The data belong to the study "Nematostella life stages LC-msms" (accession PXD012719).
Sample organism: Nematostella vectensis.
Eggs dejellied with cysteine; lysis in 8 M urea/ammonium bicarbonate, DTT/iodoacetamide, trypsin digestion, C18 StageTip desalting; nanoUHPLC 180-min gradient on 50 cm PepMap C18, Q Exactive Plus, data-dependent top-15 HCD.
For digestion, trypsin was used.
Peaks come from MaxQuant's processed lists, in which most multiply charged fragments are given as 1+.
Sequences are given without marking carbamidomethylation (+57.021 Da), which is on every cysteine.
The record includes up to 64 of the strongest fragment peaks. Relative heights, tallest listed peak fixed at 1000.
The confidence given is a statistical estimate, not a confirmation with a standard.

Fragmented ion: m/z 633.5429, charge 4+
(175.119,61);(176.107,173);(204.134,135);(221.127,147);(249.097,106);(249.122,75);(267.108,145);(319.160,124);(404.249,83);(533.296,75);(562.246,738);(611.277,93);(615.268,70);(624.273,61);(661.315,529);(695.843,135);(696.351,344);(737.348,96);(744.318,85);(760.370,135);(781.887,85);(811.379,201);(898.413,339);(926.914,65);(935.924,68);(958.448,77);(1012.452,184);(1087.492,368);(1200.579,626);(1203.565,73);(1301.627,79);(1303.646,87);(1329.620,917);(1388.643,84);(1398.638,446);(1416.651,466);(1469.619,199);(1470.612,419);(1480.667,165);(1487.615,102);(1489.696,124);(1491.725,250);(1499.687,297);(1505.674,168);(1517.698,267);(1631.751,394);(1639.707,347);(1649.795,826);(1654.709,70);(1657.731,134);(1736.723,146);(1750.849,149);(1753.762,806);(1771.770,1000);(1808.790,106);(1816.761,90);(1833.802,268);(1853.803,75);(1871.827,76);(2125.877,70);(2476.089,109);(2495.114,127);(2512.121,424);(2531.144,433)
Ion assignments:
  204.134 y(2)
  249.097 b(2)-H2O
  267.108 b(2)
  319.160 y(3)
  562.246 y(6)
  661.315 y(7)
  744.318 b(14)^2
  926.914 b(18)-H2O^2
  935.924 b(18)^2
  1469.619 b(14)-H2O
  1470.612 b(14)-NH3
  1487.615 b(14)
  1639.707 b(16)-H2O
  1657.731 b(16)
  1753.762 b(17)-H2O
  1771.770 b(17)
  1853.803 b(18)-NH3
  2531.144 prec
Top hit: EHGGPSDENRHVGDLGNVVAGDDGK
Confidence in the match: 0.90
Other contenders: none
Molecular formula: C102H159N35O41
Calculated monoisotopic mass: 2530.1433 Da
From protein: Superoxide dismutase [Cu-Zn] (NEMVEDRAFT_v1g165732, A7S2P2)
Organism: Nematostella vectensis
Precursor neutral mass: 2530.142 Da